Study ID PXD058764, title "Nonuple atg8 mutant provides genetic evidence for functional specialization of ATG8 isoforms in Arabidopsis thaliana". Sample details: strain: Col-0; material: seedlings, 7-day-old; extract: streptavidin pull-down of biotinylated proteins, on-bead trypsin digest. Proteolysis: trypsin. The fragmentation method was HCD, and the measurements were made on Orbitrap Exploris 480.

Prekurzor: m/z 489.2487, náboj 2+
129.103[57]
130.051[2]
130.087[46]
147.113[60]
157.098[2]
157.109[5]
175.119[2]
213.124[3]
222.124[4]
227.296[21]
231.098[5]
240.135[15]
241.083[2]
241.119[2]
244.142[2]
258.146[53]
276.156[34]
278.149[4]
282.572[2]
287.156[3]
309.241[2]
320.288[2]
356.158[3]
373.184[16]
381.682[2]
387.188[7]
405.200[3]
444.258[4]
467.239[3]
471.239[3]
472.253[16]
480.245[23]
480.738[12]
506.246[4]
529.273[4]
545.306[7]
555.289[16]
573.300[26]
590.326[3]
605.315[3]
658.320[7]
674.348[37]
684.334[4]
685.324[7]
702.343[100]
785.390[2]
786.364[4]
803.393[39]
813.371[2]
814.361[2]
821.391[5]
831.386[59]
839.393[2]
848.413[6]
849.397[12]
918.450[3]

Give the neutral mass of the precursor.
976.483 Da, which is the difference m/z − 1.00728 multiplied by 2.

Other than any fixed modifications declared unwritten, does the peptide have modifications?
No.

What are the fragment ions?
147.11: y_1 +K
276.16: y_2 +E
405.20: y_3 +E
506.25: y_4 +T
605.32: y_5 +V
821.39: y_7 +SE
244.14: b_2 +RS
373.18: b_3 +E
472.25: b_4 +V
573.30: b_5 +T
287.16: b_5++
702.34: b_6 +E
831.39: b_7 +E
129.10: y_1-H2O
130.09: y_1-NH3
258.15: y_2-H2O
387.19: y_3-H2O
356.16: b_3-NH3
555.29: b_5-H2O
278.15: b_5-H2O++
684.33: b_6-H2O
685.32: b_6-NH3
813.37: b_7-H2O
814.36: b_7-NH3
444.26: a_4
545.31: a_5
674.35: a_6
803.39: a_7
480.25: prec-H2O++
480.74: prec-NH3++
231.10: internal TE

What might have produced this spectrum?
RSEVTEEK, probability 99%

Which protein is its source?
Uveal autoantigen with coiled-coil/ankyrin (DL3935W, A0A1P8B3W0), residues 158 to 165 (not unique: other genes encoding it, 3).

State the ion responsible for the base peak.
That's b_6 at m/z 702.343, in other words the first 6 residues (RSEVTE), charge 1+.

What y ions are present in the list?
y1, y2, y3, y4, y5 and y7.

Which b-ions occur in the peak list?
b2, b3, b4, b5, b6 and b7.